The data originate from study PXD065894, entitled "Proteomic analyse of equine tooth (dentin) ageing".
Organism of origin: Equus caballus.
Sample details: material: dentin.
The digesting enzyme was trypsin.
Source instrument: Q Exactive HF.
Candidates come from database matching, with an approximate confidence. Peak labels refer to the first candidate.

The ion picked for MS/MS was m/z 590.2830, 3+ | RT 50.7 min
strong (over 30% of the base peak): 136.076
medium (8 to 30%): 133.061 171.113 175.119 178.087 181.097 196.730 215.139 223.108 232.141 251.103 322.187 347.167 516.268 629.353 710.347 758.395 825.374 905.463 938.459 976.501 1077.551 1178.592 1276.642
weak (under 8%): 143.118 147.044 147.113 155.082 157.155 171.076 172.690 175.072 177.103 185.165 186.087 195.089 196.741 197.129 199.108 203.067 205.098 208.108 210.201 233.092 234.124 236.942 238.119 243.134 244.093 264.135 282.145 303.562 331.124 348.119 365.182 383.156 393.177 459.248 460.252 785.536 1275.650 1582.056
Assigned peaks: y1 (175.119), y2 (322.187), y3 (459.248), y4 (516.268), y5 (629.353), y6 (758.395), y7 (905.463), y8 (976.501), y9 (1077.551), y10 (1178.592), y11 (1275.650), b2 (251.103), b2-H2O (233.092), b3-H2O (348.119), a2 (223.108), internal LG-CO (143.118), internal LG (171.113), internal SD-CO (175.072), internal PT-H2O (181.097), internal GH (195.089), internal PT (199.108), internal SD (203.067), internal EL-CO (215.139), internal EL (243.134), internal DQ (244.093), internal SDQ (331.124), Imm-Y (136.076)
Possible identities: {"YSDQPTTAFELGHFR": "99%"}
Modifications: none
Molecular formula: C80H113N21O25
Precursor mass error: +3.1 ppm
Cleavages seen: 12 of 14
Protein: Collagen type XXII alpha 1 chain (COL22A1, A0A9L0TPS7)
Position in protein: 91-105
Organism: Equus caballus
Order not fixed by the main ion series: Y1-S2, D3-Q4